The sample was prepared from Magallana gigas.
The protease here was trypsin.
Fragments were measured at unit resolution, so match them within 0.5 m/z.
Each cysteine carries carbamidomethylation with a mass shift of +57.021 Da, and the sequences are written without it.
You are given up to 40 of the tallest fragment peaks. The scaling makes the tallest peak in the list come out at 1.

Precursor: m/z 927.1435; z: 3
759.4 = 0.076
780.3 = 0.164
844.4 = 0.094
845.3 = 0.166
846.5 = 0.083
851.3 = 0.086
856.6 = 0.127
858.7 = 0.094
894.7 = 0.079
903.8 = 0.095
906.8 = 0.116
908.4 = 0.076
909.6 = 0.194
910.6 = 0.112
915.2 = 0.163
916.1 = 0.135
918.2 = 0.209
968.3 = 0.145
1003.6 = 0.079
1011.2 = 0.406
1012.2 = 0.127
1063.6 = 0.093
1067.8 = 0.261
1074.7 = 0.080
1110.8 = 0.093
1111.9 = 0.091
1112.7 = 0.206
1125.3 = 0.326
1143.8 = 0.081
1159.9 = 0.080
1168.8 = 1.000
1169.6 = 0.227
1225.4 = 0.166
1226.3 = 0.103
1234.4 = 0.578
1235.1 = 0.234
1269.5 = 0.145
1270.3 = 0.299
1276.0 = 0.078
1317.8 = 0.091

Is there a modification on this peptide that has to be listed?
No reportable modification.

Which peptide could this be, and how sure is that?
AGLAMSDISVFEFHEAFAGQILANLK
Conf.: high
Competing matches: -

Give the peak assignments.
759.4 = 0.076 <b8>
780.3 = 0.164 <y14++>
844.4 = 0.094 <y15++ or b16-H2O++>
845.3 = 0.166 <?>
846.5 = 0.083 <b9>
851.3 = 0.086 <?>
856.6 = 0.127 <y8>
858.7 = 0.094 <?>
894.7 = 0.079 <?>
903.8 = 0.095 <y25+++>
906.8 = 0.116 <?>
908.4 = 0.076 <?>
909.6 = 0.194 <?>
910.6 = 0.112 <?>
915.2 = 0.163 <?>
916.1 = 0.135 <?>
918.2 = 0.209 <y16++ or b17-H2O++>
968.3 = 0.145 <?>
1003.6 = 0.079 <?>
1011.2 = 0.406 <y18++>
1012.2 = 0.127 <?>
1063.6 = 0.093 <?>
1067.8 = 0.261 <y19++>
1074.7 = 0.080 <y10>
1110.8 = 0.093 <?>
1111.9 = 0.091 <?>
1112.7 = 0.206 <?>
1125.3 = 0.326 <y20++>
1143.8 = 0.081 <?>
1159.9 = 0.080 <?>
1168.8 = 1.000 <y21++>
1169.6 = 0.227 <?>
1225.4 = 0.166 <?>
1226.3 = 0.103 <?>
1234.4 = 0.578 <y22++>
1235.1 = 0.234 <?>
1269.5 = 0.145 <y23++>
1270.3 = 0.299 <?>
1276.0 = 0.078 <?>
1317.8 = 0.091 <?>

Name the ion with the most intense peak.
The peak at m/z 1168.8 is assigned to y21++, which represents the last 21 residues (SDISVFEFHEAFAGQILANLK), charge 2+.

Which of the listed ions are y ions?
y8, y10, y14, y18, y19, y20, y21, y22, y23 and y25.